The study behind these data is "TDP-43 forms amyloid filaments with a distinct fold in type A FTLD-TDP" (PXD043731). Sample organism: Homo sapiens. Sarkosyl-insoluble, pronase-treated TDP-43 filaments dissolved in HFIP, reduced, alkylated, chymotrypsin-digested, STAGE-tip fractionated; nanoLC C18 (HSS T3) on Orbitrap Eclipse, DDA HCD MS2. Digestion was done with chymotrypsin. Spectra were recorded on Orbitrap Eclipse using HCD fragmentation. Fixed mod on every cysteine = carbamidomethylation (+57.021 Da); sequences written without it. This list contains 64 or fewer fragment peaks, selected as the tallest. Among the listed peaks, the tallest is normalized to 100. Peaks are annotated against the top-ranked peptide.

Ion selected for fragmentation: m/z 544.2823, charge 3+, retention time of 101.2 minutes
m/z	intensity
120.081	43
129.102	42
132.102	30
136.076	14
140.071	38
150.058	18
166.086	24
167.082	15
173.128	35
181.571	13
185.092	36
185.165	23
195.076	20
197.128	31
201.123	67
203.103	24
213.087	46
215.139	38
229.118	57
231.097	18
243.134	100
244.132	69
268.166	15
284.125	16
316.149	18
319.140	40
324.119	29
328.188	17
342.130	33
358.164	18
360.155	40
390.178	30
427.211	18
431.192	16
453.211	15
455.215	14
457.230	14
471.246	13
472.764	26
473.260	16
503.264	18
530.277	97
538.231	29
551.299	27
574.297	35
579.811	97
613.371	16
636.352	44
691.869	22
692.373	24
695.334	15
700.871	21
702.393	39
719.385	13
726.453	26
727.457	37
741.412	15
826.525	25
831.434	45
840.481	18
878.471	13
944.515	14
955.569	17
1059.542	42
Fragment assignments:
319.14  y2 +HY
390.18  y3 +A
503.26  y4 +I
574.30  y5 +A
702.39  y6 +K
831.43  y7 +E
944.52  y8 +I
472.76  y8^2
1059.54  y9 +D
530.28  y9^2
579.81  y10^2 +V
636.35  y11^2 +L
700.87  y12^2 +E
231.10  b2 +ET
691.87  y12-H2O^2
213.09  b2-H2O
342.13  b3-H2O
455.22  b4-H2O
203.10  a2
328.19  int. LVD
457.23  int. ELVD
136.08  imm Y
692.37  y12-H2O^2+i
Interpretation: ETELVDIEKAIAHY [99%]
Modifications: none | Molecular formula: C73H115N17O25 | Monoisotopic mass: 1629.8250 Da | Precursor mass error: +0.0 ppm | Intensity explained: 40% | Backbone bonds with an ion: 11 of 13 | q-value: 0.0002 | Residues the ladder does not order: E1-T2, H13-Y14